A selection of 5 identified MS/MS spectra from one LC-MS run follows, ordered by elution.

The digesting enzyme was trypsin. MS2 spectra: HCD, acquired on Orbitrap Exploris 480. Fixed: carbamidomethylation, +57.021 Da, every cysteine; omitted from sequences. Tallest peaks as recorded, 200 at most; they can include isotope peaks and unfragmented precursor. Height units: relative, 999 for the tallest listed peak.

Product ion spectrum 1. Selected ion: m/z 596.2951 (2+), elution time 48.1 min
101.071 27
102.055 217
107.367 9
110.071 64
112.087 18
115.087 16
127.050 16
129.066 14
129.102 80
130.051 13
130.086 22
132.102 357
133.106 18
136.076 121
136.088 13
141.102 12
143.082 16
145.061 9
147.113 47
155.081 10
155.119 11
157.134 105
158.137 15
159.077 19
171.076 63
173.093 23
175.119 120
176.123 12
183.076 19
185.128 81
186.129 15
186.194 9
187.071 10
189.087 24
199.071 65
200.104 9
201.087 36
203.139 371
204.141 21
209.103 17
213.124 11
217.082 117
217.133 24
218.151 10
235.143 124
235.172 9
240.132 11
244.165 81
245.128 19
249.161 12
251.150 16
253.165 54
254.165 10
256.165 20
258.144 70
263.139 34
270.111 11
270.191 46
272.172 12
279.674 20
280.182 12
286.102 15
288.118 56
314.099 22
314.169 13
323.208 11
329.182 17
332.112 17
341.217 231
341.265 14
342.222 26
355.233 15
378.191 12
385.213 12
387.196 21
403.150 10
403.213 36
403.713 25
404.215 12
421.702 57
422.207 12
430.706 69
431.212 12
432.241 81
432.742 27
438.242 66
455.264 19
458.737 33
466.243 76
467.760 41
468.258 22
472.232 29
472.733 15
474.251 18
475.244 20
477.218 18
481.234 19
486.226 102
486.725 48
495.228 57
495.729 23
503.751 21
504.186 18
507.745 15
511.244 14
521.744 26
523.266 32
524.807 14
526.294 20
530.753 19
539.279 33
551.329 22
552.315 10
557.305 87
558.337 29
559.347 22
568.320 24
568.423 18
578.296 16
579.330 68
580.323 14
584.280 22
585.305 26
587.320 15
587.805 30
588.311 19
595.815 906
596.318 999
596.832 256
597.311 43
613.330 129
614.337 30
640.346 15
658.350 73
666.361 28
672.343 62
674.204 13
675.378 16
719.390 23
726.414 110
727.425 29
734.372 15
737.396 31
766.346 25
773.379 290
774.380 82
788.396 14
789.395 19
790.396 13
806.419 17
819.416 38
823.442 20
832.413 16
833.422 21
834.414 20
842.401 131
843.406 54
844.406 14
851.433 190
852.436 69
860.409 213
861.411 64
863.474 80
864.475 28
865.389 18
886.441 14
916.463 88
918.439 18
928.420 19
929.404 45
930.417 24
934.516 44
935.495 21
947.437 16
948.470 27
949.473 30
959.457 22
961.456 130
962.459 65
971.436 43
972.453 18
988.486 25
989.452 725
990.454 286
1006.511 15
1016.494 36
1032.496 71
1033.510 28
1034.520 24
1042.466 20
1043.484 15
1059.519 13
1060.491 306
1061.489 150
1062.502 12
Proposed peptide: IRTGETDSEAL
How sure: 0.99
Fragment assignments:
132.102	y1
203.139	y2
270.191	b2
557.305	b5
658.350	b6
773.379	b7
387.196	b7^2
860.409	b8
430.706	b8^2
989.452	b9
495.228	b9^2
1060.491	b10
530.753	b10^2
185.128	y2-H2O
314.169	y3-H2O
253.165	b2-NH3
640.346	b6-H2O
378.191	b7-H2O^2
842.401	b8-H2O
421.702	b8-H2O^2
971.436	b9-H2O
486.226	b9-H2O^2
521.744	b10-H2O^2
832.413	a8
961.456	a9
1032.496	a10
159.077	int TG
173.093	int EA-CO
183.076	int EA-H2O
187.071	int GE
189.087	int TD-CO
199.071	int TD-H2O
201.087	int EA
217.082	int TD
288.118	int TGE
102.055	E immonium
112.087	R-NH3 immonium
133.106	y1+i
186.129	y2-H2O+i
204.141	y2+i
422.207	b8-H2O^2+i
431.212	b8^2+i
486.725	b9-H2O^2+i
495.729	b9^2+i
774.380	b7+i
843.406	b8-H2O+i
844.406	b8-H2O+2i
861.411	b8+i
962.459	a9+i
990.454	b9+i
1061.489	b10+i
1062.502	b10+2i

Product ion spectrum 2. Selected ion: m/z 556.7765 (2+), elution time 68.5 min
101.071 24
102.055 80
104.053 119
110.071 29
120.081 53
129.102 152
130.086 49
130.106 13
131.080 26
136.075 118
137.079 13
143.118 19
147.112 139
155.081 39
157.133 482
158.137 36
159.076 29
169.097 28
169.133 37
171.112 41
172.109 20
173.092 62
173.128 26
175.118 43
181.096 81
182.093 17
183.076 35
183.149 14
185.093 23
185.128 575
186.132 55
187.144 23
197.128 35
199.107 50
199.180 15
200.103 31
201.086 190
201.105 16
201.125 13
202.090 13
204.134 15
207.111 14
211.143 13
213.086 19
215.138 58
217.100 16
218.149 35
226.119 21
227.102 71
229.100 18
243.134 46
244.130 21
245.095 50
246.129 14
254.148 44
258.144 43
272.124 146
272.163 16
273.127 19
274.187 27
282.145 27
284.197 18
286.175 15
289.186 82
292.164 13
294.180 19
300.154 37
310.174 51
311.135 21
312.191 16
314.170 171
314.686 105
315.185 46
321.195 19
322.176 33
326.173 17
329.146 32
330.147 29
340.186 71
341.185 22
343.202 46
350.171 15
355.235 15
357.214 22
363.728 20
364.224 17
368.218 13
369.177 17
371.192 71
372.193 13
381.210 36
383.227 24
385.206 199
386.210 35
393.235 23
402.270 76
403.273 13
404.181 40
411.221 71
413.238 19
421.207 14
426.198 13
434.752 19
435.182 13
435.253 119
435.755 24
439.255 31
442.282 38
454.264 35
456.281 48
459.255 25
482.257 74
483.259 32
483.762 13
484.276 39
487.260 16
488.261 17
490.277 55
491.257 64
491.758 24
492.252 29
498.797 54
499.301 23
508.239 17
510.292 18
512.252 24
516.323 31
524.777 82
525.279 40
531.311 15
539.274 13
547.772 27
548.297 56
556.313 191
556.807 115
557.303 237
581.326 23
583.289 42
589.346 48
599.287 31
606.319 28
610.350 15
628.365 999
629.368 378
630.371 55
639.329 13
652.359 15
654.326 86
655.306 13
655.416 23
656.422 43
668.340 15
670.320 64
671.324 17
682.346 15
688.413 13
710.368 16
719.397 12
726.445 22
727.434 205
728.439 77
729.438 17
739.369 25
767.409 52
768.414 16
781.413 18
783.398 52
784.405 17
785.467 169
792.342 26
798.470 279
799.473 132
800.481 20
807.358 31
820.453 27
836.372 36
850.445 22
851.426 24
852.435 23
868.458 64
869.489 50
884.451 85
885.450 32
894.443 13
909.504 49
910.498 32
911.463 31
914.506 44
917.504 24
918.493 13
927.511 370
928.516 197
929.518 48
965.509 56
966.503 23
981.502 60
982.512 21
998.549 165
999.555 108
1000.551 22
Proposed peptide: M[Oxidation]PTLAAMAYK
How sure: 0.90
Fragment assignments:
147.112	y1
310.174	y2
381.210	y3
512.252	y4
583.289	y5
654.326	y6
767.409	y7
868.458	y8
965.509	y9
245.095	b2
129.102	y1-H2O
130.086	y1-NH3
292.164	y2-H2O
850.445	y8-H2O
851.426	y8-NH3
181.096	b2-CH4SO
282.145	b3-CH4SO
668.340	b7-CH4SO
217.100	a2
524.777	parent-CH4SO^2
547.772	parent-H2O^2
104.053	M immonium
136.075	Y immonium
130.106	y1-H2O+i
137.079	Y immonium+i
525.279	parent-CH4SO^2+i
768.414	y7+i
852.435	y8-NH3+i
Likely interfering peptide: LAEAVPEIAAK, charge 2, m/z 556.32; its peaks: b2 185.128, y2 218.149, y3 289.186, b3 314.170, b4 385.206, y4 402.270, b5 484.276, y5 531.311, b6 581.326, y6 628.365, b7 710.368, y7 727.434, y8 798.470, y9 927.511, y10 998.549

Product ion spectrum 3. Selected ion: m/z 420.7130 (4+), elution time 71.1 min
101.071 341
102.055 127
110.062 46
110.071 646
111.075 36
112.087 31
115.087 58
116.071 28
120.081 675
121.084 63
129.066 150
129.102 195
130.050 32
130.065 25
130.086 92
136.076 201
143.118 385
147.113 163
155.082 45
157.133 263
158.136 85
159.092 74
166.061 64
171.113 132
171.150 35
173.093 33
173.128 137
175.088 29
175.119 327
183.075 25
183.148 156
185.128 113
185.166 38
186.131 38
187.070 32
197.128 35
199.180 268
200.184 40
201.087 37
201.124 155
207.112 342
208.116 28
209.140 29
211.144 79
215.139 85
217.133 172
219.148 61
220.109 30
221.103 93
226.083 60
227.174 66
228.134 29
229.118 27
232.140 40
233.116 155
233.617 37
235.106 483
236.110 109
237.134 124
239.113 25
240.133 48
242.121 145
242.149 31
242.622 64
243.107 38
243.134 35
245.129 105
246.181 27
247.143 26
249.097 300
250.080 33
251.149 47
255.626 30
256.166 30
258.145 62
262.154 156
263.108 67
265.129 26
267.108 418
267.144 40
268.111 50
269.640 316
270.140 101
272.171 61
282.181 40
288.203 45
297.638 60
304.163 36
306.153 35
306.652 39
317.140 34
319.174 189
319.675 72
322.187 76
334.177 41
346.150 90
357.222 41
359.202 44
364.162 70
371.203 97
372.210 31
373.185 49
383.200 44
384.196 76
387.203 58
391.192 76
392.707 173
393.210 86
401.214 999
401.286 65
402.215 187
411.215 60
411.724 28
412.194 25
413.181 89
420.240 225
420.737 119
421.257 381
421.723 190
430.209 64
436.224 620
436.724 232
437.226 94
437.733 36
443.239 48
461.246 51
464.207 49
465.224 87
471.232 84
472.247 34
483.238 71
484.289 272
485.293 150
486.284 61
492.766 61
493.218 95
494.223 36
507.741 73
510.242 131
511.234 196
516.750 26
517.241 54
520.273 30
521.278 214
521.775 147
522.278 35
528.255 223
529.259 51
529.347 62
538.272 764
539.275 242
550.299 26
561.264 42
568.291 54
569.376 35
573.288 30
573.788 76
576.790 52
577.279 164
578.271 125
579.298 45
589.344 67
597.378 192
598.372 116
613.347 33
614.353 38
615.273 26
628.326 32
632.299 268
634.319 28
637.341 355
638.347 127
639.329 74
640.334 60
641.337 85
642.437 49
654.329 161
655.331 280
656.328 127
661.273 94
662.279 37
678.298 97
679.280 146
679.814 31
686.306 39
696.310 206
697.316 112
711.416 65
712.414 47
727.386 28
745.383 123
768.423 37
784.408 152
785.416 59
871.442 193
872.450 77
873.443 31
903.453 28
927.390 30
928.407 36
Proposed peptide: EHPFQGLSFVHPER
How sure: 0.99
Fragment assignments:
175.119	y1
304.163	y2
401.214	y3
538.272	y4
269.640	y4^2
637.341	y5
319.174	y5^2
784.408	y6
392.707	y6^2
871.442	y7
436.224	y7^2
492.766	y8^2
521.278	y9^2
267.108	b2
364.162	b3
511.234	b4
696.310	b6
383.200	y3-H2O
384.196	y6-NH3^2
576.790	y10-NH3^2
249.097	b2-H2O
346.150	b3-H2O
493.218	b4-H2O
678.298	b6-H2O
679.280	b6-NH3
102.055	a1
239.113	a2
143.118	int GL-CO
171.113	int GL
173.128	int LS-CO
201.124	int LS
207.112	int SF-CO
209.140	int VH-CO
217.133	int PF-CO
219.148	int FV-CO
235.106	int SF
237.134	int VH
240.133	int GLS-H2O
245.129	int PF
247.143	int FV
258.145	int GLS
334.177	int SFV
373.185	int PFQ
430.209	int PFQG
471.232	int SFVH
510.242	int HPFQ
101.071	Q immonium
110.071	H immonium
112.087	R-NH3 immonium
120.081	F immonium
111.075	H immonium+i
121.084	F immonium+i
208.116	int SF-CO+i
236.110	int SF+i
268.111	b2+i
270.140	y4^2+i
319.675	y5^2+i
393.210	y6^2+i
402.215	y3+i
436.724	y7^2+i
437.226	y7^2+2i
494.223	b4-H2O+i
521.775	y9^2+i
522.278	y9^2+2i
539.275	y4+i
638.347	y5+i
697.316	b6+i
785.416	y6+i
872.450	y7+i

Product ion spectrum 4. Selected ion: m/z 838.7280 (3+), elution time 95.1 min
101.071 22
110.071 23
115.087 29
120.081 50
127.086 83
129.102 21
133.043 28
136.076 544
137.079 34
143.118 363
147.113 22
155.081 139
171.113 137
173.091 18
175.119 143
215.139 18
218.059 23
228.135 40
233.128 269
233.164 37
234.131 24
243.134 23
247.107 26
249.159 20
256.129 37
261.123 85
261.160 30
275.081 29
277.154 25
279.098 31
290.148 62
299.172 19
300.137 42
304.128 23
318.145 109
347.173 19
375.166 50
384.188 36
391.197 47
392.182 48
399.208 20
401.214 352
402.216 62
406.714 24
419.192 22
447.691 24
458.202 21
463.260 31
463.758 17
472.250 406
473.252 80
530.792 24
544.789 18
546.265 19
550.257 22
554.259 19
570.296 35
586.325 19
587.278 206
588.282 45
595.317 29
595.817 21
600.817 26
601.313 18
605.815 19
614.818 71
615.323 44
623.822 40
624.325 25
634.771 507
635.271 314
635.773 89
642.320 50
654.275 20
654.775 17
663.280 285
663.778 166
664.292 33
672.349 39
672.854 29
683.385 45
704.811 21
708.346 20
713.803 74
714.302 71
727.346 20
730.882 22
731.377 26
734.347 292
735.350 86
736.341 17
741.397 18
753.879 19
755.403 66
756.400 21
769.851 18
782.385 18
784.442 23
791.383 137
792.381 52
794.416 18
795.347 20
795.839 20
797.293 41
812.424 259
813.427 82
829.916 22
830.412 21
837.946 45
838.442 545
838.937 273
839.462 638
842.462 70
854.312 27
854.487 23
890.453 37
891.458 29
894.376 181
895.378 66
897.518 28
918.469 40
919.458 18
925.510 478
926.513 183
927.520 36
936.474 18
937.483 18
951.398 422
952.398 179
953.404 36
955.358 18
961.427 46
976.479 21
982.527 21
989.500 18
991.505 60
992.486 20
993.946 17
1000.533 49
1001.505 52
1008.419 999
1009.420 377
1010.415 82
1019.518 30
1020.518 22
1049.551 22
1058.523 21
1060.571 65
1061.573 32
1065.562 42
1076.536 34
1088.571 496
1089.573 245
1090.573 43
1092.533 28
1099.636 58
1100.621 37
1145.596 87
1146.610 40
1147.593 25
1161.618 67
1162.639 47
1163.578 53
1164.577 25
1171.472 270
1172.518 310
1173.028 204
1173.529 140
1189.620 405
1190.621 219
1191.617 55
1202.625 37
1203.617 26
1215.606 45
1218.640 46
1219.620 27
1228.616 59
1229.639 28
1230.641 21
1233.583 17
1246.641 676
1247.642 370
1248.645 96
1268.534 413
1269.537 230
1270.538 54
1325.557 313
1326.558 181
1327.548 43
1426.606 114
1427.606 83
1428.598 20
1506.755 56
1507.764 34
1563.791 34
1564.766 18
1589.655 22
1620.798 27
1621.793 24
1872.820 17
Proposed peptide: AVGADRIELYTGPYGGCFDAPER
How sure: 0.99
Fragment assignments:
175.119	y1
401.214	y3
472.250	y4
587.278	y5
734.347	y6
894.376	y7
447.691	y7^2
951.398	y8
1008.419	y9
1171.472	y10
1268.534	y11
634.771	y11^2
1325.557	y12
663.280	y12^2
1426.606	y13
713.803	y13^2
1589.655	y14
171.113	b2
228.135	b3
299.172	b4
570.296	b6
683.385	b7
812.424	b8
406.714	b8^2
925.510	b9
463.260	b9^2
1088.571	b10
544.789	b10^2
1189.620	b11
595.317	b11^2
1246.641	b12
623.822	b12^2
672.349	b13^2
1506.755	b14
753.879	b14^2
1563.791	b15
782.385	b15^2
1620.798	b16
384.188	y3-NH3
654.275	y12-H2O^2
794.416	b8-H2O
614.818	b12-H2O^2
143.118	a2
897.518	a9
1060.571	a10
1161.618	a11
1218.640	a12
127.086	int GP-CO
155.081	int GP
215.139	int IE-CO
218.059	int GC
233.128	int PY-CO
243.134	int IE
249.159	int LY-CO
256.129	int TGP
261.123	int PY
275.081	int GGC
277.154	int LY
318.145	int GPY
375.166	int GPYG
419.192	int YTGP
120.081	F immonium
133.043	C(cam) immonium
136.076	Y immonium
137.079	Y immonium+i
234.131	int PY-CO+i
402.216	y3+i
463.758	b9^2+i
473.252	y4+i
588.282	y5+i
595.817	b11^2+i
615.323	b12-H2O^2+i
624.325	b12^2+i
635.271	y11^2+i
635.773	y11^2+2i
654.775	y12-H2O^2+i
663.778	y12^2+i
672.854	b13^2+i
714.302	y13^2+i
735.350	y6+i
813.427	b8+i
895.378	y7+i
926.513	b9+i
927.520	b9+2i
952.398	y8+i
953.404	y8+2i
1009.420	y9+i
1010.415	y9+2i
1061.573	a10+i
1089.573	b10+i
1090.573	b10+2i
1190.621	b11+i
1191.617	b11+2i
1247.642	b12+i
1248.645	b12+2i
1269.537	y11+i
1270.538	y11+2i
1326.558	y12+i
1427.606	y13+i
1428.598	y13+2i
1507.764	b14+i
1621.793	b16+i

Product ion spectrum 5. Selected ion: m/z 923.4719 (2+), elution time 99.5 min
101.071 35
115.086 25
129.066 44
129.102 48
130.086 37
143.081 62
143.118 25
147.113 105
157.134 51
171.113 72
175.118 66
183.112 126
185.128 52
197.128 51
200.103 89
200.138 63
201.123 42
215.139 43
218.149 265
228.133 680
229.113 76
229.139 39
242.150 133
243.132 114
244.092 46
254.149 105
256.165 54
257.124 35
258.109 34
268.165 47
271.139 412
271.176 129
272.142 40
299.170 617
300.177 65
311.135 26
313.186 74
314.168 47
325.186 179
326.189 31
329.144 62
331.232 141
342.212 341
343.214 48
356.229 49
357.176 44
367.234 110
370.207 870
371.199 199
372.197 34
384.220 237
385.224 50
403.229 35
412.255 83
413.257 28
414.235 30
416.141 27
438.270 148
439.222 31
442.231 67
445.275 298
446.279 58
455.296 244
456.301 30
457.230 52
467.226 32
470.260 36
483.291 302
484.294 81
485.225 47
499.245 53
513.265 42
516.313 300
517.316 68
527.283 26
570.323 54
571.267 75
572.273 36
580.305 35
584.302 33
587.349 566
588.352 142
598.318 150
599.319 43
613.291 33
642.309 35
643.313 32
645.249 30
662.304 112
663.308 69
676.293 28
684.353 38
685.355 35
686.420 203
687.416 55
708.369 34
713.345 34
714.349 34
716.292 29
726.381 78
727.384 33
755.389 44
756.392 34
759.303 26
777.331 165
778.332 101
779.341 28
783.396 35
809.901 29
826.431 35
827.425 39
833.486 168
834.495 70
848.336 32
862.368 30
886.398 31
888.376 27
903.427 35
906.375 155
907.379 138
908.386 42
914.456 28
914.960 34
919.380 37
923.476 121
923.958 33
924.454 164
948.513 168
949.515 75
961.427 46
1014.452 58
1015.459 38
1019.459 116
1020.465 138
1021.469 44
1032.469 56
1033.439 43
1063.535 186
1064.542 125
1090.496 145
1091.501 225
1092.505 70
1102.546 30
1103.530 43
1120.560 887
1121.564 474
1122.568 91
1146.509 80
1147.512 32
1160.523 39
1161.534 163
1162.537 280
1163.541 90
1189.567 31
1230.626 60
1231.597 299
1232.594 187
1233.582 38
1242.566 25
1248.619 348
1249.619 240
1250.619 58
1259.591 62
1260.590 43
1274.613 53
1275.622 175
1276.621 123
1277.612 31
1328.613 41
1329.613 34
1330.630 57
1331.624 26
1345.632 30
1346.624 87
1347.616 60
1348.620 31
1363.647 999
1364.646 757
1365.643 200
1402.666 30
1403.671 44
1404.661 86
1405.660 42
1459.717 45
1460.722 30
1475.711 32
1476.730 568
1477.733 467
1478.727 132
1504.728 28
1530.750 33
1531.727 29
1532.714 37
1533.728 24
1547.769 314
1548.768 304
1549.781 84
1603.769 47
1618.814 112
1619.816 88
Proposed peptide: GAVAALDQGDDFVAANIAK
How sure: 0.99
Fragment assignments:
147.113	y1
218.149	y2
331.232	y3
445.275	y4
516.313	y5
587.349	y6
686.420	y7
833.486	y8
948.513	y9
1063.535	y10
1120.560	y11
1248.619	y12
1363.647	y13
1476.730	y14
1547.769	y15
1618.814	y16
809.901	y16^2
129.066	b2
228.133	b3
299.170	b4
370.207	b5
483.291	b6
598.318	b7
726.381	b8
783.396	b9
1160.523	b12
1259.591	b13
1330.630	b14
129.102	y1-H2O
130.086	y1-NH3
201.123	y2-NH3
570.323	y6-NH3
1102.546	y11-H2O
1103.530	y11-NH3
1231.597	y12-NH3
1345.632	y13-H2O
1346.624	y13-NH3
1530.750	y15-NH3
580.305	b7-H2O
708.369	b8-H2O
1242.566	b13-NH3
101.071	a2
200.138	a3
271.176	a4
342.212	a5
455.296	a6
914.456	parent-H2O^2
914.960	parent-NH3^2
115.086	int AA-CO
143.081	int AA
143.118	int AV-CO
157.134	int AL-CO
171.113	int AV
185.128	int AL
242.150	int AVA
244.092	int DQ
256.165	int AAL
257.124	int AAN
313.186	int AVAA
357.176	int LDQ
416.141	int DQGD
229.139	b3+i
300.177	b4+i
343.214	a5+i
446.279	y4+i
456.301	a6+i
484.294	b6+i
517.316	y5+i
588.352	y6+i
599.319	b7+i
727.384	b8+i
834.495	y8+i
949.515	y9+i
1064.542	y10+i
1121.564	y11+i
1122.568	y11+2i
1232.594	y12-NH3+i
1249.619	y12+i
1250.619	y12+2i
1260.590	b13+i
1331.624	b14+i
1347.616	y13-NH3+i
1348.620	y13-NH3+2i
1364.646	y13+i
1365.643	y13+2i
1477.733	y14+i
1478.727	y14+2i
1548.768	y15+i
1549.781	y15+2i
1619.816	y16+i
Likely interfering peptide: IEAGAELAALENGSDLDR, charge 2, m/z 922.45; its peaks: y1 175.118, b2 243.132, b3 314.168, y3 403.229, b5 442.231, b6 571.267, y6 662.304, b7 684.353, b8 755.389, b9 826.431